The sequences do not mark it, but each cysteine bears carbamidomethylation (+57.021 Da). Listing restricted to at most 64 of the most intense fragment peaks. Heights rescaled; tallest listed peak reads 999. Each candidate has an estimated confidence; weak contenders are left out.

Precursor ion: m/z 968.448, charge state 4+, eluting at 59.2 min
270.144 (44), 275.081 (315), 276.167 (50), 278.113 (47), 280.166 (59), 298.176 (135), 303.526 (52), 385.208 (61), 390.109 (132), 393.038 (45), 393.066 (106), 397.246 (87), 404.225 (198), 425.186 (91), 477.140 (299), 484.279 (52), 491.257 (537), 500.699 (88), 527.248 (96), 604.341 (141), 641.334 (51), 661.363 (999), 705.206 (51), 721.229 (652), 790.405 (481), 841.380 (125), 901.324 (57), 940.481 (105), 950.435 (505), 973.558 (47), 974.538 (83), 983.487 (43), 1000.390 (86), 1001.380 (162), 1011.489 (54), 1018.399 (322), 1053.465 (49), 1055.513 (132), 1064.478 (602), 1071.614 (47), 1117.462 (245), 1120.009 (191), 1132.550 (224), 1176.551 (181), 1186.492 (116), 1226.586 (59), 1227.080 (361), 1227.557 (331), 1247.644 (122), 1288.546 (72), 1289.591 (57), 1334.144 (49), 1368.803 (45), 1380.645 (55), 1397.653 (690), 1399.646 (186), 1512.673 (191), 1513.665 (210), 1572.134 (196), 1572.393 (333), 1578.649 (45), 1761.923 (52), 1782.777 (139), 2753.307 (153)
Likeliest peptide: NCDSPM[Oxidation]PTVVSTLTISN[Deamidated]VRPGDDGIYNCEGLSGATR (0.60); else NCDSP[Oxidation]MPTVVSTLTISN[Deamidated]VRPGDDGIYNCEGLSGATR (0.15)
The peaks do not settle the modification site.
Neutral mass: 3869.763 Da
What each peak is, assuming the first: y2 at 276.167; y4 at 404.225; y5 at 491.257; y6 at 604.341; y7 at 661.363; y8 at 790.405; y9 at 950.435; y10 at 1064.478; y13 at 1397.653; y14 at 1512.673; y21^2+ at 1120.009; y22^2+ at 1176.551; y23^2+ at 1227.080; y25^2+ at 1334.144; b2 at 275.081; b3 at 390.109; b4 at 477.140; b6 at 721.229; b9 at 1018.399; b10 at 1117.462; b8-H2O at 901.324; b9-H2O at 1000.390; b9-NH3 at 1001.380; b10-CH4SO at 1053.465; b11-H2O at 1186.492; internal YN at 278.113; internal PTV-H2O at 280.166; internal PTV at 298.176; internal PTVV at 397.246; internal PTVVS at 484.279; internal PM[Oxidation]PTVV at 641.334; y14 isotope at 1513.665

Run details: Sample organism: Schistosoma mansoni. The digestion used trypsin.